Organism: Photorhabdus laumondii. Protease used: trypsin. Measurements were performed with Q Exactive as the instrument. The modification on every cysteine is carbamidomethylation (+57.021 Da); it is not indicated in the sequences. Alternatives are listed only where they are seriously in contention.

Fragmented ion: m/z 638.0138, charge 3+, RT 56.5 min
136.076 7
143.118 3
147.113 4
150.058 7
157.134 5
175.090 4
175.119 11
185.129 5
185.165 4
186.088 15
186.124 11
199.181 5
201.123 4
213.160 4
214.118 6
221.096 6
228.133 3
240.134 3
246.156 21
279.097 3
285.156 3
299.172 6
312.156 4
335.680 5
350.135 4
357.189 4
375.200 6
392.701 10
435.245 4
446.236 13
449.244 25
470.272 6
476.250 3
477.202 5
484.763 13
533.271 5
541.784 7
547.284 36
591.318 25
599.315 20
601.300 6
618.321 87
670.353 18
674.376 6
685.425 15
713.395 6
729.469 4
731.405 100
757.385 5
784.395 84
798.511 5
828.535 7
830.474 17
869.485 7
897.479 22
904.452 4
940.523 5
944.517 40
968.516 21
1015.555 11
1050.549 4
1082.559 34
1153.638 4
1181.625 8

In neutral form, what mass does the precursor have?
Neutral mass = 3 × (m/z − 1.00728) = 1911.020 Da.

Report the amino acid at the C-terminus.
It is arginine (R).

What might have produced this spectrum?
RAELEANLANVLATAEAR
Confidence in the match: high, 99%

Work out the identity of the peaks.
y1 175.119; y2 246.156; y3 375.200; y4 446.236; y5 547.284; y6 618.321; y7 731.405; y8 830.474; y9 944.517; y10 1015.555; b3 357.189; b4 470.272; b5 599.315; b6 670.353; b6++ 335.680; b7 784.395; b7++ 392.701; b8 897.479; b8++ 449.244; b9 968.516; b9++ 484.763; b10 1082.559; b10++ 541.784; b11 1181.625; b11++ 591.318; y6-NH3 601.300; y7-H2O 713.395; b9-NH3++ 476.250; b10-NH3++ 533.271; b13-H2O++ 674.376; a8 869.485; a9 940.523; a11 1153.638; internal-LA-CO 157.134; internal-LA 185.129; internal-VL-CO 185.165; internal-AN 186.088; internal-NV-CO 186.124; internal-VL 213.160; internal-NV 214.118; internal-NL 228.133; internal-ANV 285.156; internal-ANL 299.172

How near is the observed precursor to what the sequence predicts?
The calculated value is m/z 638.0131, and the resulting error is +1.1 ppm.